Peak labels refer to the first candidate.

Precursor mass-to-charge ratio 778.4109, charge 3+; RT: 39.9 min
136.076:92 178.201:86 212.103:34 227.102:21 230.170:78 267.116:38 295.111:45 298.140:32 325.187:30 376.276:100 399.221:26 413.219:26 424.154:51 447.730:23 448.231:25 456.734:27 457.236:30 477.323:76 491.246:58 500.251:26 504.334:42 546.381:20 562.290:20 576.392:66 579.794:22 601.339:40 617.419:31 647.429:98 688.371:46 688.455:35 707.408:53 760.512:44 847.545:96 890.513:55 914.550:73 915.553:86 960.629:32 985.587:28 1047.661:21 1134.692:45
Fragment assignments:
ion	m/z
y1 +K[TMT6plex]	376.276
y2 +Q	504.334
y3 +L	617.419
y4 +A	688.455
y6 +PE	914.550
y7 +A	985.587
b3 +[TMT6plex]-ELE	601.339
b4 +S	688.371
b5^2 +H	413.219
b6^2 +S	456.734
b7^2 +S	500.251
b6-H2O^2	447.730
b7-H2O^2	491.246
int(APE)	298.140
immonium Y	136.076
whole tag	230.170
b6-H2O^2 isotope	448.231
b6^2 isotope	457.236
Peptide call: [TMT6plex]-ELESHSSWYAPEALQK[TMT6plex] [almost certain]
PTMs: a TMT 6/10/11-plex tag on the N-terminus and a TMT 6/10/11-plex tag on K16
Mass error: +0.2 ppm
Bonds covered: 11 of 15
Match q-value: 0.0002
Protein match: Stromal interaction molecule 1 (Stim1, P70302)
Observed mass: 2332.211 Da
Stretches of unproven order: E1-E3, W8-Y9, P11-E12

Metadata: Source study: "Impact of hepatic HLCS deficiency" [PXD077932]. The sample originates from Mus musculus. Conditions of this sample: run type: fraction series; material: liver; genotype: Hlcs floxed; time: 24 h fasted; tmt mix: eGFP-injected control and iCre-injected Hlcs liver knockout; fraction: 1. Digestion: trypsin. Setup: Orbitrap Fusion Lumos, HCD.